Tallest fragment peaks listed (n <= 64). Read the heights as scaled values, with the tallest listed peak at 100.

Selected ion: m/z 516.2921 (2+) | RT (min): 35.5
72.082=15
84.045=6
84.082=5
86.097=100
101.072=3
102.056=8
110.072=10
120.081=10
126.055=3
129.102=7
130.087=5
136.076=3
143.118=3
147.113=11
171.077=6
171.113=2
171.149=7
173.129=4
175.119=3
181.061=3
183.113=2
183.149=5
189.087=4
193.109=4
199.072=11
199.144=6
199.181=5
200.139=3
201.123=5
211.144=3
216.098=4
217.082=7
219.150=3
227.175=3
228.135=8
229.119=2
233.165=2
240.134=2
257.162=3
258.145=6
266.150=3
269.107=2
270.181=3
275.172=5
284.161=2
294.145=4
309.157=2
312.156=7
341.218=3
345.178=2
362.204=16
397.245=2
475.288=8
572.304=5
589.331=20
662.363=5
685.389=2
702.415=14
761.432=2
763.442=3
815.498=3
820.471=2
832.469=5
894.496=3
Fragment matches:
ion	m/z
y1	147.113
y2	275.172
y3	362.204
y4	475.288
y5	589.331
y6	702.415
y7	815.498
b2	217.082
y1-18	129.102
y1-17	130.087
y2-18	257.162
y2-17	258.145
y3-17	345.178
y5-17	572.304
y6-17	685.389
b2-18	199.072
b3-18	312.156
a1	102.056
a2	189.087
internal SL-28	173.129
internal SL-18	183.113
internal LL-28	199.181
internal LN-28	200.139
internal SL	201.123
internal SQ	216.098
internal LL	227.175
internal LN	228.135
internal LLN	341.218
imm. E-18	84.045
imm. K-17	84.082
imm. L/I	86.097
imm. Q	101.072
ID: ESLLNLSQK (confidence 0.99)
PTMs: none | Formula: C44H78N12O16 | Precursor mass error: +3.7 ppm | Backbone bonds with an ion: 7 of 8 | Neutral mass: 1030.570 Da

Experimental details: Digestion of the proteins employed trypsin. How were the ions fragmented? By HCD.